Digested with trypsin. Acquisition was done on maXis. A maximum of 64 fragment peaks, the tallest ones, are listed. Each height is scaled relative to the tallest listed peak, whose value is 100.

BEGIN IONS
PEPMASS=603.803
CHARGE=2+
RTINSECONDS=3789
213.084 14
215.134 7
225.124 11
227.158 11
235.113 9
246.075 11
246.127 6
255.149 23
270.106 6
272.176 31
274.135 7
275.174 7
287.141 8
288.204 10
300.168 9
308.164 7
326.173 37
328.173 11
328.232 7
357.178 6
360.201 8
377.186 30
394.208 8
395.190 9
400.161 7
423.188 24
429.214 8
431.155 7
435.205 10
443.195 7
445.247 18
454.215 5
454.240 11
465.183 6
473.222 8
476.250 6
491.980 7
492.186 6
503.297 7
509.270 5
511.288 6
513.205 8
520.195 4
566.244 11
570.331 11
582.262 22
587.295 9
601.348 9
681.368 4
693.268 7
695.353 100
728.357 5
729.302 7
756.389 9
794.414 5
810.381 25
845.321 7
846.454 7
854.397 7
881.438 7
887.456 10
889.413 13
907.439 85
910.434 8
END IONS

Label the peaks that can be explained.
a2 272.176 | b2 300.168 | y3 435.205 | y7++ 454.215 | y4 582.262 | y5 695.353 | y6 810.381 | y7-H2O 889.413 | y7 907.439

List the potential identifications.
* WLPDLFMER: 99%

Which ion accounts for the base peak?
The ion y5 accounts for m/z 695.353: the last 5 residues (LFMER), charge 1+.

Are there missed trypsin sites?
Missed sites: 0.

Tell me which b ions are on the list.
b2.

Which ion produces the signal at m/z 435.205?
m/z 435.205, ion y3, the last 3 residues (MER), charge 1+.